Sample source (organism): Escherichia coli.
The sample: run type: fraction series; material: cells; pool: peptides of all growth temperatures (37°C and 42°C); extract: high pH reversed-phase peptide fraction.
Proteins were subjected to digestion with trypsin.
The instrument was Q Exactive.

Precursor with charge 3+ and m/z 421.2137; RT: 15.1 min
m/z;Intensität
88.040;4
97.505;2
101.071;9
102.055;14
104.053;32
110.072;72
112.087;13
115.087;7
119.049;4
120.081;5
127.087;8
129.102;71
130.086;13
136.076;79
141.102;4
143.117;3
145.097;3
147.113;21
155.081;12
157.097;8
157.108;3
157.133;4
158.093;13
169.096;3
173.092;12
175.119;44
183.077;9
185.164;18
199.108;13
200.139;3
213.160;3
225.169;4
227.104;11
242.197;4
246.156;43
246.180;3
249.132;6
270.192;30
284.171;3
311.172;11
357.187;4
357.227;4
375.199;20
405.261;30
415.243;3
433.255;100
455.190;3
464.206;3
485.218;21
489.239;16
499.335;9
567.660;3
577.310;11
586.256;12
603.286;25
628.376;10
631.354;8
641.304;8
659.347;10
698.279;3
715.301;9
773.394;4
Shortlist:
1) RLYPENNEAR, probability 99%
Modified residues: none
Elemental formula: C53H84N18O18
Calculated monoisotopic mass: 1260.6211 Da
Precursor mass error: -1.4 ppm
Explained intensity: 55%
Bonds covered: 7 of 9
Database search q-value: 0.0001
From protein: PTS system mannose-specific EIID component (manZ, P69807)
Position in protein: 52-61
Observed mass: 1260.619 Da
Stretches of unproven order: R1-L2, P4-E5
Annotated peaks: 102.055 -> imm(E), 112.087 -> imm(R-NH3), 127.087 -> b(2)-NH3^2+, 136.076 -> imm(Y), 157.108 -> y(1)-H2O, 158.093 -> y(1)-NH3, 175.119 -> y(1), 199.108 -> internal PE-CO, 227.104 -> internal PE, 242.197 -> a(2), 246.156 -> y(2), 270.192 -> b(2), 357.187 -> y(3)-H2O, 375.199 -> y(3), 405.261 -> a(3), 415.243 -> b(3)-H2O, 433.255 -> b(3), 455.190 -> internal PENN, 489.239 -> y(4), 586.256 -> y(5)-NH3, 603.286 -> y(5), 631.354 -> a(5), 659.347 -> b(5), 715.301 -> y(6)-NH3, 773.394 -> b(6)